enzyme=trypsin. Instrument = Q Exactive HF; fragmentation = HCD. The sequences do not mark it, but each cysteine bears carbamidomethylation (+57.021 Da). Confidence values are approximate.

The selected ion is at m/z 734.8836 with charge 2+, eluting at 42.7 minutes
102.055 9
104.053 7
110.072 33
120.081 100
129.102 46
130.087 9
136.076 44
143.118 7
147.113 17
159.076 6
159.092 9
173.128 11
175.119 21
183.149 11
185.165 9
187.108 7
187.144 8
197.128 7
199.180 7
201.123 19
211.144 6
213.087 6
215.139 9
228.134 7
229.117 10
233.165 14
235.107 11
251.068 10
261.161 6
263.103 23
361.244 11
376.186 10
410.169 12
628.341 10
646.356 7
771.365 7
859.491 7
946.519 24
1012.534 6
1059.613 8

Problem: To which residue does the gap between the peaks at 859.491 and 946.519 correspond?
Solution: The difference is 87.028, which corresponds to serine (S), residue mass 87.032.

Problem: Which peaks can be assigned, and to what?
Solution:
| m/z | ion |
|---|---|
| 147.113 | y1 +K |
| 361.244 | y3 +TL |
| 859.491 | y8 |
| 946.519 | y9 +S |
| 1059.613 | y10 +L |
| 263.103 | b2 +FD |
| 410.169 | b3 +F |
| 129.102 | y1-H2O |
| 130.087 | y1-NH3 |
| 235.107 | a2 |
| 376.186 | DFL internal |
| 120.081 | imm. F |

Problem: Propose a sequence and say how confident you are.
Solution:
1. FDFLSNGDLVTLK [0.90]